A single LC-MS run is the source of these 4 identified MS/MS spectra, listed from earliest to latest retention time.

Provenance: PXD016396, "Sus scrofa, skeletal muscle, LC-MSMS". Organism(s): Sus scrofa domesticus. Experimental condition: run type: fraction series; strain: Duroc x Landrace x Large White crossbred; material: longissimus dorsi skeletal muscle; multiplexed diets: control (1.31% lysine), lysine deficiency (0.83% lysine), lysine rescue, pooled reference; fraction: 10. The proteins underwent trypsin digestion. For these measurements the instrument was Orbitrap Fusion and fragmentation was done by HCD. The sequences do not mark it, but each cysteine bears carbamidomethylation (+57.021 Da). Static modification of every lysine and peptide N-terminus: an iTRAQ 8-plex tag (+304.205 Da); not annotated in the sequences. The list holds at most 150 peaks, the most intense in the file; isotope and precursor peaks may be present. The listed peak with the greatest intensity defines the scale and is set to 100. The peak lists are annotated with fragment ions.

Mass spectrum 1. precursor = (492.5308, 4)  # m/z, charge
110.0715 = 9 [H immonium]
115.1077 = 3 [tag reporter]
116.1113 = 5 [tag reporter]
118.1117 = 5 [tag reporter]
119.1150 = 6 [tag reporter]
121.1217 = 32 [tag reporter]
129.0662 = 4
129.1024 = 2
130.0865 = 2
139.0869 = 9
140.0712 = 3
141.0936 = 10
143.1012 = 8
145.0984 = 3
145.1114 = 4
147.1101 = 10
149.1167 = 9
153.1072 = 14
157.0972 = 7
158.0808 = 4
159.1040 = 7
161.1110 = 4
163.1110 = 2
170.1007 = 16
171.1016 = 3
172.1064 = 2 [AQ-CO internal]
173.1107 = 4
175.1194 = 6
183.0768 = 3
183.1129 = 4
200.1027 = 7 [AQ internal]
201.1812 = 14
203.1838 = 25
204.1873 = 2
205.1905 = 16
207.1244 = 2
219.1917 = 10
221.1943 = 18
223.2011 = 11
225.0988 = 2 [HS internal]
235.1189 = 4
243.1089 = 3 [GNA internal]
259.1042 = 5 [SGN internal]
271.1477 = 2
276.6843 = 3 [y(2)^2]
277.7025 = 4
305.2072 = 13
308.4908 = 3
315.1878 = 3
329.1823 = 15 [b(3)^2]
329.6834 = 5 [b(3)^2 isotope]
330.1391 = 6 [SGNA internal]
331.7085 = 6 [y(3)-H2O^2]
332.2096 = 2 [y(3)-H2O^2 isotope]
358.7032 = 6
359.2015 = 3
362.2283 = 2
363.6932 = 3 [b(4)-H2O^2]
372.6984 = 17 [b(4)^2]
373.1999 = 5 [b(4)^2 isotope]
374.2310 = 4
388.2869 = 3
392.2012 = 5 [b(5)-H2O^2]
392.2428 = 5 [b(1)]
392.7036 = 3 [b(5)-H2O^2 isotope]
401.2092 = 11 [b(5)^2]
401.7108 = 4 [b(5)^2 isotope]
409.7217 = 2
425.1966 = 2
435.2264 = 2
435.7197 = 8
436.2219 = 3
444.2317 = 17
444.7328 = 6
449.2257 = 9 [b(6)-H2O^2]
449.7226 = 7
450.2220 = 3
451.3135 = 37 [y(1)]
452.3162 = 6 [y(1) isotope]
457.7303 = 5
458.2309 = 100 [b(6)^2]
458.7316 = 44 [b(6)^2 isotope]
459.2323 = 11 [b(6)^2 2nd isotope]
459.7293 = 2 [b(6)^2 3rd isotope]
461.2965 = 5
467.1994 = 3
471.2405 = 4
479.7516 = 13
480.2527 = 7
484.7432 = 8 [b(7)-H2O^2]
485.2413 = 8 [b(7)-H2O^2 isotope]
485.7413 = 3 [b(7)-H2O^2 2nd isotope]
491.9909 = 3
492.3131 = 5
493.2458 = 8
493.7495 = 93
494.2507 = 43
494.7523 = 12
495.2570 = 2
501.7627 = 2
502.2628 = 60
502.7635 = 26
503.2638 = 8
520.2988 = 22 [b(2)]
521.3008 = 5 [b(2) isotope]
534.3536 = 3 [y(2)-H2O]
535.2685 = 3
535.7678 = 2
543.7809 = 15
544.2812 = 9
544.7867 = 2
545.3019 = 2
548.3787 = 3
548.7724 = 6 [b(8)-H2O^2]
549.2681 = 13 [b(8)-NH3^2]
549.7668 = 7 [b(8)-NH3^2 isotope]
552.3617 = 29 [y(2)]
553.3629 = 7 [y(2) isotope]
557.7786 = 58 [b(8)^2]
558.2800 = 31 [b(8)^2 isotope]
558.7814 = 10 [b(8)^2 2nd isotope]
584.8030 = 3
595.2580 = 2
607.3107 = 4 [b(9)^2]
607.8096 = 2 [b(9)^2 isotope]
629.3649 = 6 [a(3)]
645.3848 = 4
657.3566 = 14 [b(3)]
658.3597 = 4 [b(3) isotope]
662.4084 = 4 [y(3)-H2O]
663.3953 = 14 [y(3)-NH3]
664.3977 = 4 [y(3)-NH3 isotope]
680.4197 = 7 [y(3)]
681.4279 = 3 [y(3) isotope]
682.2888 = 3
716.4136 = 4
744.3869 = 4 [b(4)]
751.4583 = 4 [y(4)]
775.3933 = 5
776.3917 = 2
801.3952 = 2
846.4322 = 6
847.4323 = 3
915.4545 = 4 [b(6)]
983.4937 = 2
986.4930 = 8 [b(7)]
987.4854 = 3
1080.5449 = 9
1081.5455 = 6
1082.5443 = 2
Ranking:
#1 SQHSGNAQVAQTK picked at isotope +3 - strong, 90%
Modifications: only the fixed ones
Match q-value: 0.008
Precursor neutral mass: 1966.094 Da (M+3 peak)

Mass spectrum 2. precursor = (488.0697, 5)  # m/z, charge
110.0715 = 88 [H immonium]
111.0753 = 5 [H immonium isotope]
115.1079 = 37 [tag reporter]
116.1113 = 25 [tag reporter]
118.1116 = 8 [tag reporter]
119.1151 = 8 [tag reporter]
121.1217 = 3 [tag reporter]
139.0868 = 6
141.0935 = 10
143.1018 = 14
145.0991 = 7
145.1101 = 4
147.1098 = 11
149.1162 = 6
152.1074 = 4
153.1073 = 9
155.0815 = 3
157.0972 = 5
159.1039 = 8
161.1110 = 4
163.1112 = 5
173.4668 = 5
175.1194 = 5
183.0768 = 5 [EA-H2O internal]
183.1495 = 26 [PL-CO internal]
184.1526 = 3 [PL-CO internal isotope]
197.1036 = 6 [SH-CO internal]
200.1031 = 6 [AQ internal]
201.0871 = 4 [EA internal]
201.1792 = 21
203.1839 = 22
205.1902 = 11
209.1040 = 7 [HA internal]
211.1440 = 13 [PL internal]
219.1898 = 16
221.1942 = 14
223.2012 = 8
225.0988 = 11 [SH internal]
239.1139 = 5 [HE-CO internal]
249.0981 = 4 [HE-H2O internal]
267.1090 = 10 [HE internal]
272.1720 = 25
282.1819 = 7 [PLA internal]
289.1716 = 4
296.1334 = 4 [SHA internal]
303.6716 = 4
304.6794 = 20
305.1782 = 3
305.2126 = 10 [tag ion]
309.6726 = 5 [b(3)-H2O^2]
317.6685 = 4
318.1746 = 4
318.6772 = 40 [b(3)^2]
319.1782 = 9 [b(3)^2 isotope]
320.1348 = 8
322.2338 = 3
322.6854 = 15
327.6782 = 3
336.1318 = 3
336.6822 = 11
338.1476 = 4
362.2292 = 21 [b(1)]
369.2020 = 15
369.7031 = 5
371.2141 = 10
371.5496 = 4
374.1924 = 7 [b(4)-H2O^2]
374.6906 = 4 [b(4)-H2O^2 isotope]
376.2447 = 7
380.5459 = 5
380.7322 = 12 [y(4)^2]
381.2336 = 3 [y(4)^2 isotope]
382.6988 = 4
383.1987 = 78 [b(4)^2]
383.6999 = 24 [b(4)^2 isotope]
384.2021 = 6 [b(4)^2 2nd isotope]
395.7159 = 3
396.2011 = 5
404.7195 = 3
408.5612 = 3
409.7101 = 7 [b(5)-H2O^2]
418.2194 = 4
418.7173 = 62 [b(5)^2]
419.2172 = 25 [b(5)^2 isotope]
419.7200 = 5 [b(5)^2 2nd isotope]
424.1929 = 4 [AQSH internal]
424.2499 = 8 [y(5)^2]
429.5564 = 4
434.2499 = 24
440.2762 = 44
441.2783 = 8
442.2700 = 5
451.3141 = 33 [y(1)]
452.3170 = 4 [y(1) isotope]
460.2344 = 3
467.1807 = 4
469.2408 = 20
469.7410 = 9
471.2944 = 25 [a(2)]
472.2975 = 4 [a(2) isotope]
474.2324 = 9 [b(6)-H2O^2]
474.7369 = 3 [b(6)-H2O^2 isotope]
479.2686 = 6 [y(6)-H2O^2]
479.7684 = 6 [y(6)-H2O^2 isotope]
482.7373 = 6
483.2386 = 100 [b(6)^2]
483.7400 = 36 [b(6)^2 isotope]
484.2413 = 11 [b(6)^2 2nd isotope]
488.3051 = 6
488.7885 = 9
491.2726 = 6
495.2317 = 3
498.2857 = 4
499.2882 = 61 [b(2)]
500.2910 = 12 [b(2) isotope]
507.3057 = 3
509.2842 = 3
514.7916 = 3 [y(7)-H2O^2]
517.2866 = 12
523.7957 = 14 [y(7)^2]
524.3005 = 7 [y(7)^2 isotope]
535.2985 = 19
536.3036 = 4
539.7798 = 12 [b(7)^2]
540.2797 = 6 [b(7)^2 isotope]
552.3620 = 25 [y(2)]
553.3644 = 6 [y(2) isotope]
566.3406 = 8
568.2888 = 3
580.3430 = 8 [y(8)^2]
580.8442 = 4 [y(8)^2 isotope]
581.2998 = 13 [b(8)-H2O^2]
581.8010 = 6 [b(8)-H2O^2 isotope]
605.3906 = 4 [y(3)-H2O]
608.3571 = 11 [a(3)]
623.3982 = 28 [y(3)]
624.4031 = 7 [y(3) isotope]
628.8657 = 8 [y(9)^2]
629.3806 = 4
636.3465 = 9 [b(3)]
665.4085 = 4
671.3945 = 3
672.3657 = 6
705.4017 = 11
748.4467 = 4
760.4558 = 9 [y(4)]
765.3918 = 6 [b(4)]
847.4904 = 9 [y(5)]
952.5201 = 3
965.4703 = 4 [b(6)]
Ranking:
#1 GHHEAELTPLAQSHATK picked at isotope +1 - very strong, 99%
Modifications: only the fixed ones
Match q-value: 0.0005
Precursor neutral mass: 2435.312 Da (M+1 peak)

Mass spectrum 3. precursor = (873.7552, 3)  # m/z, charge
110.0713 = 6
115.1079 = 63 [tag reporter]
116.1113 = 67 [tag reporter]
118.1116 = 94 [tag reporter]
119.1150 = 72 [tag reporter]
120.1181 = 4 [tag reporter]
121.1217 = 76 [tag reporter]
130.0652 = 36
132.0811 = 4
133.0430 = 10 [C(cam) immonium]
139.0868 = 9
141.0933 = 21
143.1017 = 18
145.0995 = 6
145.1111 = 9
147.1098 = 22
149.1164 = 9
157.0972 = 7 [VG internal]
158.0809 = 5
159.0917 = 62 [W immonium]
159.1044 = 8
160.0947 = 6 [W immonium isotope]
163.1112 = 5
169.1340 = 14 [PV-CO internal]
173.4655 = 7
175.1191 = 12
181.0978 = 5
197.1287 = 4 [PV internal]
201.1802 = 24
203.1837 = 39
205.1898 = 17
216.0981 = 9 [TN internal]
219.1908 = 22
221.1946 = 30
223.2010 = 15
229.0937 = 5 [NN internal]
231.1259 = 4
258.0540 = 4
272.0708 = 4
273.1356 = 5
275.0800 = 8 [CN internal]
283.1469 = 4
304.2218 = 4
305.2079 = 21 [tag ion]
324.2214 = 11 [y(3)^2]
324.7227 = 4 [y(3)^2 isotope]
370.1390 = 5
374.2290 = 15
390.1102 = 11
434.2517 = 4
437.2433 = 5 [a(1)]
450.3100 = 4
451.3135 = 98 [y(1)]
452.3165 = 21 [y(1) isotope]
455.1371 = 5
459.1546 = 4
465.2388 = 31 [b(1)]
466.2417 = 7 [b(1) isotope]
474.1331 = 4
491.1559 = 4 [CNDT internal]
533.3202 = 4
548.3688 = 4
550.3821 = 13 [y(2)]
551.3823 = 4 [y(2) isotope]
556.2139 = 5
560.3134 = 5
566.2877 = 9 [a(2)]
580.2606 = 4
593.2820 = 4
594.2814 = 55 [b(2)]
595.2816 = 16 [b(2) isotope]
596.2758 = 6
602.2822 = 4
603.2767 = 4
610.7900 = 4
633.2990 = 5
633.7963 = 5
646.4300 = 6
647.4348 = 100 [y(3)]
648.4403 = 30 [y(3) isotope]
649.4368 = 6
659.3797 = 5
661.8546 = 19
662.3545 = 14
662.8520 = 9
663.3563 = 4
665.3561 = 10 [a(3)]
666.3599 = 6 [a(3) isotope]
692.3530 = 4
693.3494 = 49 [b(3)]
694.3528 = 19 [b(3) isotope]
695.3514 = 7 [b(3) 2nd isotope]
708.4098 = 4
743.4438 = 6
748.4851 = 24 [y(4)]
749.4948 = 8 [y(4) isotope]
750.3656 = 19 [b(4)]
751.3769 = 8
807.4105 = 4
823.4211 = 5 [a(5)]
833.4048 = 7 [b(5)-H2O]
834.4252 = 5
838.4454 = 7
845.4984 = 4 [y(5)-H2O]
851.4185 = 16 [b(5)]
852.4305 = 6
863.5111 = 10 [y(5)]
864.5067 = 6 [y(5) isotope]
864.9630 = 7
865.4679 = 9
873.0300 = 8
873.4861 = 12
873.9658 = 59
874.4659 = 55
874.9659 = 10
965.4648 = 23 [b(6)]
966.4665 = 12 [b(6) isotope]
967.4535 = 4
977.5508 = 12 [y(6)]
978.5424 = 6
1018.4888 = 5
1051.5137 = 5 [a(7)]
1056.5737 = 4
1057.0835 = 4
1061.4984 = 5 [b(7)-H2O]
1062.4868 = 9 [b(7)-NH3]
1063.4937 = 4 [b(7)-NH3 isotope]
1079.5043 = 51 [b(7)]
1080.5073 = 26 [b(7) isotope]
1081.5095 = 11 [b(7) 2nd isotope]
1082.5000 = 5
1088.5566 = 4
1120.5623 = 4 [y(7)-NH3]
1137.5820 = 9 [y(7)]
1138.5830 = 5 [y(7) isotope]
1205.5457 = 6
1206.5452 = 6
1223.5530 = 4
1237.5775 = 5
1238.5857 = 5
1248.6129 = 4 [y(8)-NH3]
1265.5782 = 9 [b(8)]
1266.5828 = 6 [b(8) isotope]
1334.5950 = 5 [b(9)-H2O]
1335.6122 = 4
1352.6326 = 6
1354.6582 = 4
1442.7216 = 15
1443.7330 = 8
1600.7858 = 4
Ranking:
#1 CEVGTNNWSQCNDTPVK picked at isotope +2 - very strong, 98%
Modifications: only the fixed ones
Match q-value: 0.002
Precursor neutral mass: 2618.244 Da (M+2 peak)

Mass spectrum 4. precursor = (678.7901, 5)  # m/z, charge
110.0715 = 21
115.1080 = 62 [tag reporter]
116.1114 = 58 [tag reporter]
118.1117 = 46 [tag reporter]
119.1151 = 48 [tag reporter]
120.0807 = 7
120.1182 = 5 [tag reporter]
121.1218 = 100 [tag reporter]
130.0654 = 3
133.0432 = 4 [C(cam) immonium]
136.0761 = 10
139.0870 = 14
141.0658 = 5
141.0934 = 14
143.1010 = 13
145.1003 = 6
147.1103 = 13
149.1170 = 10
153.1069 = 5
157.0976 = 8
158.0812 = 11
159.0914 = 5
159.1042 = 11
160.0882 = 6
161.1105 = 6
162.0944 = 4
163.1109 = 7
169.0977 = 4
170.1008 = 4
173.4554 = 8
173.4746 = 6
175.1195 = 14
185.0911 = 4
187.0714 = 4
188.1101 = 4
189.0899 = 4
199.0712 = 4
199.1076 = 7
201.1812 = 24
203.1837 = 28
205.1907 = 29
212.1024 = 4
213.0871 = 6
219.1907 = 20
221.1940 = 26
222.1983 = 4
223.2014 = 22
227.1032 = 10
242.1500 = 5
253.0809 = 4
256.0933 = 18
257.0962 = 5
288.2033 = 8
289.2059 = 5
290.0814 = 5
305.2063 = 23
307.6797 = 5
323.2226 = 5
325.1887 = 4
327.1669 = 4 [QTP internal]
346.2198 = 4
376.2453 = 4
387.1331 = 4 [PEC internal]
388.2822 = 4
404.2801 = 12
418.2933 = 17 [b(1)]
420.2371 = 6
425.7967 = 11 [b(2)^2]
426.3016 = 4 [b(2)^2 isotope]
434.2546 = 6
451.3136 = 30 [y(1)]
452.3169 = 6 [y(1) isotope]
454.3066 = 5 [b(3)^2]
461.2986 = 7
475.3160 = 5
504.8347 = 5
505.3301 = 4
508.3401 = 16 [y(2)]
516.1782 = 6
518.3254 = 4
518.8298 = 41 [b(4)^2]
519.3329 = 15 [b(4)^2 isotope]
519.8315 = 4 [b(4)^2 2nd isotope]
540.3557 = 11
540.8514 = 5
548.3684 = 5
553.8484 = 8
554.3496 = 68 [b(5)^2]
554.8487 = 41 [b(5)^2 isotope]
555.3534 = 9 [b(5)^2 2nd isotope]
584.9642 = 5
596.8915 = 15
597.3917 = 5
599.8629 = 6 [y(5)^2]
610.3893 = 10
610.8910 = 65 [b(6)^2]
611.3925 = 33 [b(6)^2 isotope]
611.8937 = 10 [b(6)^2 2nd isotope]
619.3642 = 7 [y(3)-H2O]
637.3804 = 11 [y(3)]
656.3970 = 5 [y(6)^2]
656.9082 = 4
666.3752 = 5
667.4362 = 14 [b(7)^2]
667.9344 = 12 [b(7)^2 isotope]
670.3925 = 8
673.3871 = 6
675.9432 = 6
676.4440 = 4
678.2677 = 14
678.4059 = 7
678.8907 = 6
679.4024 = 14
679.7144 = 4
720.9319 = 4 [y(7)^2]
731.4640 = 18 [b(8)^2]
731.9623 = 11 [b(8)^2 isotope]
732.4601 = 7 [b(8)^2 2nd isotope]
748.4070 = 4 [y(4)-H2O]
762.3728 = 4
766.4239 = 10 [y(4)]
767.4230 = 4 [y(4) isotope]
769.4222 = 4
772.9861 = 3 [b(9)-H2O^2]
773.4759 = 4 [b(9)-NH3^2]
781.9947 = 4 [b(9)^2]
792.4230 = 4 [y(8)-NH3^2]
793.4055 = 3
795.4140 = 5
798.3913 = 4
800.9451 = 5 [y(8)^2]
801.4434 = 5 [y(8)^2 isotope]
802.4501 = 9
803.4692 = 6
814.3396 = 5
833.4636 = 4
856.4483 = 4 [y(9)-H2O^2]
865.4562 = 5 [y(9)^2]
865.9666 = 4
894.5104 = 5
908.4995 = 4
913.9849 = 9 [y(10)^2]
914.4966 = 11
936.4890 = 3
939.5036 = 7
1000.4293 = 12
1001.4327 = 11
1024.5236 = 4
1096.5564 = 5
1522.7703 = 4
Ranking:
#1 LKGEALLQTPECEIKEEGK picked at isotope +1 - very strong, 98%
Modifications: only the fixed ones
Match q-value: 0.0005
Precursor neutral mass: 3388.914 Da (M+1 peak)